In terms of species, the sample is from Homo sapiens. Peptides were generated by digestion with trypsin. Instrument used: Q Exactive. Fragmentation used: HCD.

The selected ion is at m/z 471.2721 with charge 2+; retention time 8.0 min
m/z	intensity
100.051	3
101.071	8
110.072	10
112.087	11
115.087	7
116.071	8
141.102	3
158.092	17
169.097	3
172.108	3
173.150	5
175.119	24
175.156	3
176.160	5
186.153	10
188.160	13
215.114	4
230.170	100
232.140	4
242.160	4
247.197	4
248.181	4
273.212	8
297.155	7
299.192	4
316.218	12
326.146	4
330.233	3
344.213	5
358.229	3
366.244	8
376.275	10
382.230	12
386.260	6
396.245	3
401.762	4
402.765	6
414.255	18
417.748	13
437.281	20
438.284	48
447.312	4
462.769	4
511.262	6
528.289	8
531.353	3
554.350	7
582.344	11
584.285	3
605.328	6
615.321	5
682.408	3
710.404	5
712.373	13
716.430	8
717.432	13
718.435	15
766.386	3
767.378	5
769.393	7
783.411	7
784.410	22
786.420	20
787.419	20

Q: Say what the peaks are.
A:
175.119: y1 +R
232.140: y2 +G
528.289: y5 +PAQ
615.321: y6 +S
414.255: b2 +(tmt)-PS
582.344: b4 +PA
710.404: b5 +Q
158.092: y1-NH3
215.114: y2-NH3
511.262: y5-NH3
396.245: b2-H2O
386.260: a2
554.350: a4
682.408: a5
101.071: immonium Q
112.087: immonium R-NH3
230.170: cleaved tag

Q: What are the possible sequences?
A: (tmt)-PSPAQGR, probability 0.98

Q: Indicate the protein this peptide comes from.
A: Collagen alpha-1(XII) chain (COL12A1, Q99715), residues 2015 to 2021.

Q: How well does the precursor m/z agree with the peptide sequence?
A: The mass error is +0.3 ppm, as the calculated m/z is 471.2719.

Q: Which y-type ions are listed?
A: y1, y2, y5 and y6.

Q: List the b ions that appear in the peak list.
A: b2, b4 and b5.